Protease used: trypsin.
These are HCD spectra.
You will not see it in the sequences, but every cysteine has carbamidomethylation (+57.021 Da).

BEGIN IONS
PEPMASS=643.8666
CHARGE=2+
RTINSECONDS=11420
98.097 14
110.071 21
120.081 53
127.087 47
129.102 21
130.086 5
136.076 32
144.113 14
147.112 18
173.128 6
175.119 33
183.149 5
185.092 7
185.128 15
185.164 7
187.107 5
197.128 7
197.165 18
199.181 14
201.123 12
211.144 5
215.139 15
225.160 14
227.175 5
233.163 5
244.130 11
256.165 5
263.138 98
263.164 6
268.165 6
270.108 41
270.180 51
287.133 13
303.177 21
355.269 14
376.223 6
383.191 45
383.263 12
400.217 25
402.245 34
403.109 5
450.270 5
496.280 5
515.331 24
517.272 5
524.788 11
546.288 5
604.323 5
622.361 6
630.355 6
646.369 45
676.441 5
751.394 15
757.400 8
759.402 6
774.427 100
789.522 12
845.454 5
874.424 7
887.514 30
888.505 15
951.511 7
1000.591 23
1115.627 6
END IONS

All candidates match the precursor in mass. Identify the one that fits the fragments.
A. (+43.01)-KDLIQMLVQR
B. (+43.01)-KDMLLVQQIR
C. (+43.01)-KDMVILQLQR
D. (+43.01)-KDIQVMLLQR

Choice A, (+43.01)-KDLIQMLVQR. Matched ions (b and y): 11 for A, 4 for B, 5 for C and 7 for D.

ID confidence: 0.99
Assignments:
a1: 144.113
y1: 175.119
int LI-CO: 199.181
int LI: 227.175
b2-NH3: 270.108
b2: 287.133
y2: 303.177
b3-NH3: 383.191
b3: 400.217
y3: 402.245
b4-NH3: 496.280
y4: 515.331
y5: 646.369
y6-NH3: 757.400
y6: 774.427
y7: 887.514
y8: 1000.591
y9: 1115.627